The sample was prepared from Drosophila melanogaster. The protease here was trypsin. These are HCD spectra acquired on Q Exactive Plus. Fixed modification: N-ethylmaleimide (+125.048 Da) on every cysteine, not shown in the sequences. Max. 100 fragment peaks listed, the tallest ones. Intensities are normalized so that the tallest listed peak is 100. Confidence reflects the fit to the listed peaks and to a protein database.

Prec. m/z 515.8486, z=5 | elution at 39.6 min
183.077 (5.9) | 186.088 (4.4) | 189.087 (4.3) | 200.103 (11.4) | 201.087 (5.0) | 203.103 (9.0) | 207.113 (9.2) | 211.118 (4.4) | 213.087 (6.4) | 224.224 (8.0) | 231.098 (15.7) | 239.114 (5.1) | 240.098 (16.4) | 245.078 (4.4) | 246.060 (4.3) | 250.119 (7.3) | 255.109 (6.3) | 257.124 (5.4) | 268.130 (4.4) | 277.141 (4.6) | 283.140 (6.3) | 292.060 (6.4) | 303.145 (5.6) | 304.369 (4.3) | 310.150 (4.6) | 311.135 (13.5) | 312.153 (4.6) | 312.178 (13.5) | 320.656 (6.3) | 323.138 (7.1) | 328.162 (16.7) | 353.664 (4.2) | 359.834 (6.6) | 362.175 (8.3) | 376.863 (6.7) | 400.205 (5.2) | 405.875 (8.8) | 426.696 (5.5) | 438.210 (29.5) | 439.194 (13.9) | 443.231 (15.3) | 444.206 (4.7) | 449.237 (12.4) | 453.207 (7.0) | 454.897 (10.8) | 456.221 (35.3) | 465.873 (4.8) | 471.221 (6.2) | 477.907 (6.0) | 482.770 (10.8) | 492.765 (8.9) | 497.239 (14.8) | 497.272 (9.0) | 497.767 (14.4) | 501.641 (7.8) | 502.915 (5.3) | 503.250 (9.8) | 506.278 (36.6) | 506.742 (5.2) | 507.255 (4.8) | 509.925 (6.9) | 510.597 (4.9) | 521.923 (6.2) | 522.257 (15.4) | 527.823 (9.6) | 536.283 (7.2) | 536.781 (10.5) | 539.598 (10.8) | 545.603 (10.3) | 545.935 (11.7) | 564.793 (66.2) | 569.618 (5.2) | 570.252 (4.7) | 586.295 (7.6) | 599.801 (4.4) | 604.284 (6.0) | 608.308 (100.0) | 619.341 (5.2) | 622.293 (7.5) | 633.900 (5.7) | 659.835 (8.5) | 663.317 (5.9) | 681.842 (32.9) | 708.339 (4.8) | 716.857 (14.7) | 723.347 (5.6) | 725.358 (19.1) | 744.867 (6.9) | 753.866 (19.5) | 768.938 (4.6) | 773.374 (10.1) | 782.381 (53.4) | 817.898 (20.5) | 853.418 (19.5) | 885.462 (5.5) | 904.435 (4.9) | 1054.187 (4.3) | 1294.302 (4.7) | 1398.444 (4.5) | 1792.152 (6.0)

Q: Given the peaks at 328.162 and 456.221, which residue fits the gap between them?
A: Spacing 128.059 -> glutamine (Q), residue mass 128.059.

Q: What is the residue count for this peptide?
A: 25 amino acid residues.

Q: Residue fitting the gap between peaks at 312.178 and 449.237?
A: A difference of 137.059 is observed; it matches histidine (H), residue mass 137.059.

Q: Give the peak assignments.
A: y2 +HR at 312.178, y3 +H at 449.237, y4 +H at 586.295, y7 +GNK at 885.462, y7 2+ at 443.231, y8 2+ +V at 492.765, y9 2+ +S at 536.283, y10 2+ +G at 564.793, y10 3+ at 376.863, y11 2+ +S at 608.308, y11 3+ at 405.875, y12 2+ +F at 681.842, y12 3+ at 454.897, y13 2+ +S at 725.358, y14 2+ +G at 753.866, y14 3+ at 502.915, y15 2+ +G at 782.381, y15 3+ at 521.923, y16 2+ +A at 817.898, y16 3+ at 545.603, y17 2+ +A at 853.418, b2 +QQ at 257.124, b3 +A at 328.162, b4 +Q at 456.221, y11-NH3 2+ at 599.801, y14-H2O 2+ at 744.867, y15-H2O 2+ at 773.374, b2-H2O at 239.114, b2-NH3 at 240.098, b3-H2O at 310.150, b3-NH3 at 311.135, b4-H2O at 438.210, b4-NH3 at 439.194, b6-H2O at 622.293, b7-H2O at 723.347, int(EA-H2O) at 183.077, int(AGG) at 186.088, int(ST) at 189.087, int(QA) at 200.103, int(EA) at 201.087, int(TE-CO) at 203.103, int(TE-H2O) at 213.087, int(TE) at 231.098, y16 3+ iso1 at 545.935

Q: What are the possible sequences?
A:
#1 QQAQPSTEAAGGSFSGSVGNKHHHR (firm)

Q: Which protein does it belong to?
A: Twenty-four, isoform B (tyf, Q9W4M7), residues 414 to 438; the same sequence is also encoded elsewhere (other genes: 1).

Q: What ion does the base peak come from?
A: For m/z 608.308, the assignment is y11 2+: the last 11 residues (SGSVGNKHHHR), charge 2+.

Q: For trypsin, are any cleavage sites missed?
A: It contains 1, located after K21.

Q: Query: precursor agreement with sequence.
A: A theoretical m/z of 515.8487 puts the error at -0.2 ppm.